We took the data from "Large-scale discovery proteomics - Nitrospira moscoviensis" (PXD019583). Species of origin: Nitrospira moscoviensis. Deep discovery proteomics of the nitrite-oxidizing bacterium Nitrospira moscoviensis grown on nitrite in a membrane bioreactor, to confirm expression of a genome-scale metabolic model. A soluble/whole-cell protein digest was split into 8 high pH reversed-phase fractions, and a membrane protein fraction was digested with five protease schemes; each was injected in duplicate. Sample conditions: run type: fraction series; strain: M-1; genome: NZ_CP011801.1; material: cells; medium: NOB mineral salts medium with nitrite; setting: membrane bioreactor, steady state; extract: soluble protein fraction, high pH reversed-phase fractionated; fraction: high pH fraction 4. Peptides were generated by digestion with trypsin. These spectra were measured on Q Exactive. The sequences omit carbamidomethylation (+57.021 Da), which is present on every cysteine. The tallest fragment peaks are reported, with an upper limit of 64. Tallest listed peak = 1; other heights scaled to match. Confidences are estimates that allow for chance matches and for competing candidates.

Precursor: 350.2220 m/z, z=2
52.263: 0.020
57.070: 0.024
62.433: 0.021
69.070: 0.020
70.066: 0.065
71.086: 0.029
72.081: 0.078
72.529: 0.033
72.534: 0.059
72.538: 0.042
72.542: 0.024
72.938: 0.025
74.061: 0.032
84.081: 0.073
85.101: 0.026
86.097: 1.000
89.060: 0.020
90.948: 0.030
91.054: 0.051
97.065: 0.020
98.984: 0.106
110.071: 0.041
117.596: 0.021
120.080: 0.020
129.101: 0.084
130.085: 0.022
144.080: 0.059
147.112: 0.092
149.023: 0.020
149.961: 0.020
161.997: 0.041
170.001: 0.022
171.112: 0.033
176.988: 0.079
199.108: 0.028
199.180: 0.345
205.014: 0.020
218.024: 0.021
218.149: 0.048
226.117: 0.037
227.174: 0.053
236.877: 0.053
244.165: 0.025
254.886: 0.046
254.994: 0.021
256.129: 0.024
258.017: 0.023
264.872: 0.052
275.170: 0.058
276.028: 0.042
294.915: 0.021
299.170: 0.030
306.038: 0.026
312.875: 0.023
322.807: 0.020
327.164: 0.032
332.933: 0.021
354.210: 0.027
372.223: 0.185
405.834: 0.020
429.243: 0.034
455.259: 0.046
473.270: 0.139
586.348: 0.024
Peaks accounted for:
147.112	y1 +K
218.149	y2 +A
275.170	y3 +G
372.223	y4 +P
473.270	y5 +T
586.348	y6 +I
227.174	b2 +LI
129.101	y1-H2O
130.085	y1-NH3
354.210	y4-H2O
455.259	y5-H2O
199.180	a2
171.112	internal-TP-CO
199.108	internal-TP
226.117	internal-PGA
256.129	internal-TPG
327.164	internal-TPGA
70.066	imm P
74.061	imm T
84.081	imm K-NH3
86.097	imm L/I
Putative IDs:
1. LITPGAK, 0.99
Formula: C32H58N8O9; Monoisotopic mass: 698.4327 Da; Backbone bonds with an ion: 6 of 6; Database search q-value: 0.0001; Protein: histidine kinase (NITMOv2_0569, A0A0K2G7U8); Protein positions: 110-116; Precursor neutral mass: 698.429 Da; Stretches of unproven order: none